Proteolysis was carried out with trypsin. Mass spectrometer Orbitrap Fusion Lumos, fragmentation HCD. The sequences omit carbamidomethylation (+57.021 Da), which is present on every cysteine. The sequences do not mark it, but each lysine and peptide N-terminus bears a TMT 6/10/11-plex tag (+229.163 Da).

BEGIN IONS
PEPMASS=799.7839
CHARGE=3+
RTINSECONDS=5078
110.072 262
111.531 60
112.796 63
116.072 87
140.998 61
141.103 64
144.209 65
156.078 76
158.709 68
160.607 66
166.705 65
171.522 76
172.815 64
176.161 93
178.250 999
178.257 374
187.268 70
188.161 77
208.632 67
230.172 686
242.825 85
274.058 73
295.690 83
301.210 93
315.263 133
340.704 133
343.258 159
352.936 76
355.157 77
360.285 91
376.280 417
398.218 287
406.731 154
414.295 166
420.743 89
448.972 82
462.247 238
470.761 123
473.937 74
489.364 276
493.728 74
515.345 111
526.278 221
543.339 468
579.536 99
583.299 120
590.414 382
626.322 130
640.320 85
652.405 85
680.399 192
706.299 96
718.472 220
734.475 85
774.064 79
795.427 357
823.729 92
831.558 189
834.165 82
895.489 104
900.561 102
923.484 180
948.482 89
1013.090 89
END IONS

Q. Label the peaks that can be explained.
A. y1 +K = 376.280; y2 +L = 489.364; y3 +T = 590.414; y4 +Q = 718.472; y5 +L = 831.558; b1 +I = 343.258; b2 +A = 414.295; b3 +E = 543.339; b4 +H = 680.399; b4²⁺ = 340.704; b5 +D = 795.427; b5²⁺ = 398.218; b6 +Q = 923.484; b6²⁺ = 462.247; b7²⁺ +Q = 526.278; b8²⁺ +N = 583.299; b9²⁺ +N = 640.320; a1 = 315.263; a3 = 515.345; a4 = 652.405; a6 = 895.489; imm(H) = 110.072; cleaved tag = 230.172

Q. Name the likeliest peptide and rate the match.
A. {"IAEHDQQNNSSLLQTLK": 0.99}

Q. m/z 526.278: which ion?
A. m/z 526.278: b7²⁺, the first 7 residues (IAEHDQQ), charge 2+.

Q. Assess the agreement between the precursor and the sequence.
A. A theoretical m/z of 799.7761 puts the error at +9.7 ppm.

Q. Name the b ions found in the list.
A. b1, b2, b3, b4, b5, b6, b7, b8 and b9.